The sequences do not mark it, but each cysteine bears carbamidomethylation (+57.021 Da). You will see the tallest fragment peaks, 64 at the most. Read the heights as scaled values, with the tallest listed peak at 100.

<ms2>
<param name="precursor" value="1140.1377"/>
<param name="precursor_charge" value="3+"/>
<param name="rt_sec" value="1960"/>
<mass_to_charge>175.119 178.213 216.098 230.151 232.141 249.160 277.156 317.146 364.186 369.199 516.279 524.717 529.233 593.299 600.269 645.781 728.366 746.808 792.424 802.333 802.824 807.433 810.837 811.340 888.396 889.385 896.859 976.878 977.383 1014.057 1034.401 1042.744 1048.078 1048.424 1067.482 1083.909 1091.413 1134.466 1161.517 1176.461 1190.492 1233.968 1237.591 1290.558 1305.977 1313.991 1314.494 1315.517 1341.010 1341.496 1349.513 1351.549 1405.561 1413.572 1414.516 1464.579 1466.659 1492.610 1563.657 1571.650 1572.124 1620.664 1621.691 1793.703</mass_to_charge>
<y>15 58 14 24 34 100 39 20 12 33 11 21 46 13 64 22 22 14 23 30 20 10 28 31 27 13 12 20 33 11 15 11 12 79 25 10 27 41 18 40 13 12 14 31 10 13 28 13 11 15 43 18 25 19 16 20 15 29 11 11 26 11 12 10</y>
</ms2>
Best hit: YISQTKACDGINDCGDQSDELCCKACHGR, firm
PTMs: only the fixed ones
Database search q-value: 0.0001
Stretches of unproven order: Y1-I2, Q4-T5, G10-I11, G15-D16
Annotation: 175.119 = y1, 216.098 = internal-SQ, 230.151 = internal-TK, 232.141 = y2, 249.160 = a2, 277.156 = b2, 317.146 = internal-SQT, 364.186 = b3, 369.199 = y3, 524.717 = y8 2+, 529.233 = y4, 593.299 = b5, 600.269 = y5, 645.781 = y10 2+, 728.366 = y6, 746.808 = y12 2+, 792.424 = b7, 802.333 = y13-NH3 2+, 810.837 = y13 2+, 811.340 = y13 2+ isotope, 888.396 = y7, 896.859 = y15 2+, 976.878 = y16 2+, 977.383 = y16 2+ isotope, 1034.401 = y17 2+, 1048.424 = y8, 1067.482 = b9, 1091.413 = y18 2+, 1134.466 = prec-NH3 3+, 1161.517 = y9, 1176.461 = y20 2+, 1233.968 = y21 2+, 1237.591 = b11, 1290.558 = y10, 1313.991 = y22 2+, 1314.494 = y22 2+ isotope, 1341.010 = y23-NH3 2+, 1349.513 = y23 2+, 1405.561 = y11, 1413.572 = y24 2+, 1466.659 = b13, 1492.610 = y12, 1571.650 = y27 2+, 1620.664 = y13

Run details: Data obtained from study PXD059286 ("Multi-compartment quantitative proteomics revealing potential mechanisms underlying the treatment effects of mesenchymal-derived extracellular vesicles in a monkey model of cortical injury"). Species of origin: Macaca mulatta. Recorded for this sample: material: depleted plasma; health: cortical injury of primary motor cortex; time: 14 days after injury (before second infusion). Enzyme: trypsin. Acquired on Orbitrap Fusion Lumos with HCD.